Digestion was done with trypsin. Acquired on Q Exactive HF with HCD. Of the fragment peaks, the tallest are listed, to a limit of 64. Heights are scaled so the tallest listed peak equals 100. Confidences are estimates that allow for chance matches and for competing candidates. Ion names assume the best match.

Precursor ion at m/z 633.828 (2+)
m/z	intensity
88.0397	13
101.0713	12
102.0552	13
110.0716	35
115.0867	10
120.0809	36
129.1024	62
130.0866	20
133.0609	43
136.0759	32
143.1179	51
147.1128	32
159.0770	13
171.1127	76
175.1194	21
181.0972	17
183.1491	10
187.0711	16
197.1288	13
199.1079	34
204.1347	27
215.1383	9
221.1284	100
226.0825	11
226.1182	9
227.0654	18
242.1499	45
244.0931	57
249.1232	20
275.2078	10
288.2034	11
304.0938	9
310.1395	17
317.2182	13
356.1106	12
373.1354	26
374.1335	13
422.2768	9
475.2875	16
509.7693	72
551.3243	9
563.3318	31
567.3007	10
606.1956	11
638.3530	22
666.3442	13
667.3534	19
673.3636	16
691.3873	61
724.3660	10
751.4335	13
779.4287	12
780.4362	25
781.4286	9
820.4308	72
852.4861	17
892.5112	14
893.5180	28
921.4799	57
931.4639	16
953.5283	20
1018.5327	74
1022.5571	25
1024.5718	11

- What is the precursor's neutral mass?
  From (m/z − 1.00728) × 2 we get 1265.641 Da.

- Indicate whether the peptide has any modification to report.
  The answer is no.

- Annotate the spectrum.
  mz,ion
102.0552,E immonium
120.0809,F immonium
175.1194,y1
221.1284,a2
242.1499,internal GAI
249.1232,b2
509.7693,y10^2
563.3318,y5
691.3873,y7
820.4308,y8
921.4799,y9
1018.5327,y10

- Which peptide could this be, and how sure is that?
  {"TFPTEGAGAIFR": "very strong"}

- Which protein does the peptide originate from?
  TonB-linked outer membrane protein, SusC/RagA family (SAMN05192540_1382, A0A1H4LQY5, Maribacter dokdonensis), residues 422 to 433; number of other genes with the same peptide: 1.